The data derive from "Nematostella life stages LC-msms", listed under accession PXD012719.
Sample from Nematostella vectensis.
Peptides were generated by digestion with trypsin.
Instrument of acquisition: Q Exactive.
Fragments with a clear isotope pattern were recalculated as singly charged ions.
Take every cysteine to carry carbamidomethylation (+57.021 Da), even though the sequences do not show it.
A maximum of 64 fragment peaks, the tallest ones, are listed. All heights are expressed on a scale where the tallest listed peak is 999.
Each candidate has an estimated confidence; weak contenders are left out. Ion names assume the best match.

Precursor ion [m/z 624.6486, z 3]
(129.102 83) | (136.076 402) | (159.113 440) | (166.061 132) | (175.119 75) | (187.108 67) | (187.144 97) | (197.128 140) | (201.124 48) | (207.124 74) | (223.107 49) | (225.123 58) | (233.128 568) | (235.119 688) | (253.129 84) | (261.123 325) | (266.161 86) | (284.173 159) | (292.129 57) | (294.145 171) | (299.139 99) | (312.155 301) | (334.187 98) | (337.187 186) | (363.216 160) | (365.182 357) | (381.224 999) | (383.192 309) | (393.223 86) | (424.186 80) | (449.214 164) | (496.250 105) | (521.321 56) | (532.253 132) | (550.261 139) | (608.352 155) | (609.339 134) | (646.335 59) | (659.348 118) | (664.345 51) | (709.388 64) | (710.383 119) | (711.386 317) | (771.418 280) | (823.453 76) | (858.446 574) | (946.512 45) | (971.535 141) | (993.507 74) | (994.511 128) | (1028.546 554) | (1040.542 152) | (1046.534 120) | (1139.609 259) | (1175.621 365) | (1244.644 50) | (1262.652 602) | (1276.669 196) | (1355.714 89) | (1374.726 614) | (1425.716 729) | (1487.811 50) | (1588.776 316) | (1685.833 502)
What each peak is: 175.119 y1 +R, 393.223 y3 +AF, 521.321 y4 +K, 608.352 y5 +S, 771.418 y6 +Y, 858.446 y7 +S, 971.535 y8 +L, 1028.546 y9 +G, 1175.621 y10 +F, 1262.652 y11 +S, 1425.716 y12 +Y, 1588.776 y13 +Y, 1685.833 y14 +P, 187.108 b2 +SV, 1244.644 y11-18, 159.113 a2, 292.129 int SFG, 424.186 int PYY, 136.076 Y immonium
Match: SVPYYSFGLSYSKAFR (confident)
Elemental formula: C90H126N20O24; Monoisotopic mass: 1870.9254 Da; Mass error: -0.8 ppm; Matched intensity: 39%; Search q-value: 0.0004; Source protein: Vitellogenin (NEMVEDRAFT_v1g205229, A7S177); Residues: 701-716; Stretches of unproven order: S1-V2, A14-F15